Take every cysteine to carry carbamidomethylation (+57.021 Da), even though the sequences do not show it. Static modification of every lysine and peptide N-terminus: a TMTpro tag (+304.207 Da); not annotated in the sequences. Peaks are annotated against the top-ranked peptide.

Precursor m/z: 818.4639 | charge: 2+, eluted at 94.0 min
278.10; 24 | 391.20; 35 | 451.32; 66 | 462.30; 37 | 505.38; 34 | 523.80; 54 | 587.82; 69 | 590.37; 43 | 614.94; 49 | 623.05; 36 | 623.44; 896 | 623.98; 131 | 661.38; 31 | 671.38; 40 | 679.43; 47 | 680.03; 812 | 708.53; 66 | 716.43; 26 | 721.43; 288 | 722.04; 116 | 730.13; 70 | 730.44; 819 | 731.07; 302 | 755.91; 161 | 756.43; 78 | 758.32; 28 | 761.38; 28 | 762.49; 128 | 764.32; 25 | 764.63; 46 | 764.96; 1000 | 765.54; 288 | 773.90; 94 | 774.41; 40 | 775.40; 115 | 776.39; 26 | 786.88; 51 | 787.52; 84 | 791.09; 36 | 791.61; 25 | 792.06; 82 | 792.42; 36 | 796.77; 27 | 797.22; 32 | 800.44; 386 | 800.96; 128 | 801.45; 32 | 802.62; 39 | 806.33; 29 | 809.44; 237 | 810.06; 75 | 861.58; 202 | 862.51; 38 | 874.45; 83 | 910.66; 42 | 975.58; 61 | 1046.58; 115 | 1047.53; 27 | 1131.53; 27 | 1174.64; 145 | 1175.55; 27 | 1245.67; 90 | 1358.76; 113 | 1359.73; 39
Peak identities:
| m/z | ion |
|---|---|
| 278.10 | y3 +TSA |
| 391.20 | y4 +L |
| 462.30 | y5 +A |
| 590.37 | y6 +Q |
| 661.38 | y7 +A |
| 775.40 | y8 +N |
| 874.45 | y9 +V |
| 1131.53 | y12 +TGV |
| 505.38 | b2 +SL |
| 762.49 | b5 +TGV |
| 861.58 | b6 +V |
| 975.58 | b7 +N |
| 1046.58 | b8 +A |
| 1174.64 | b9 +Q |
| 1245.67 | b10 +A |
| 1358.76 | b11 +L |
| 758.32 | y8-NH3 |
| 809.44 | precursor-H2O++ |
| 776.39 | y8 isotope |
| 862.51 | b6 isotope |
| 1047.53 | b8 isotope |
| 1175.55 | b9 isotope |
| 1359.73 | b11 isotope |
Leading candidate: SLTGVVNAQALTSA, very likely, 90%
Modifications: only the fixed ones | Elemental formula: C64[13C]7H123N17[15N]2O24 | Theoretical neutral mass: 1634.9164 Da | Precursor mass error: -1.9 ppm | Bond coverage: 8 of 13 | From protein: D-3-phosphoglycerate dehydrogenase (PHGDH, O43175) | Taxon: Homo sapiens | Neutral mass: 1634.913 Da | Specificity: one end was not made by the enzyme

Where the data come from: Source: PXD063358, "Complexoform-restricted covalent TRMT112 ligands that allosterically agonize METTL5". The origin of the sample is Homo sapiens. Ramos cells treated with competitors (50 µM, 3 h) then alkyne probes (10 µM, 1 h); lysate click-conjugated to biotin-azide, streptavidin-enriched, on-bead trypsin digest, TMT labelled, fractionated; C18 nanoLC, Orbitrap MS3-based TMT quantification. Experimental condition: strain: Ramos; material: cells; extract: streptavidin enrichment of probe-labelled proteins (protein-directed ABPP); method: TMT multiplex, MS3, Orbitrap; multiplexed conditions: DMSO or competitors FWG-1A, FWG-1B, FWG-2A, FWG-2B (50 µM, 3 h) followed by alkyne probes FWG-3A, FWG-3B, FWG-4A, FWG-4B (10 µM, 1 h); fraction: 07. enzyme=trypsin. The method of fragmentation was CID. Fragment m/z values are accurate only to about 0.5.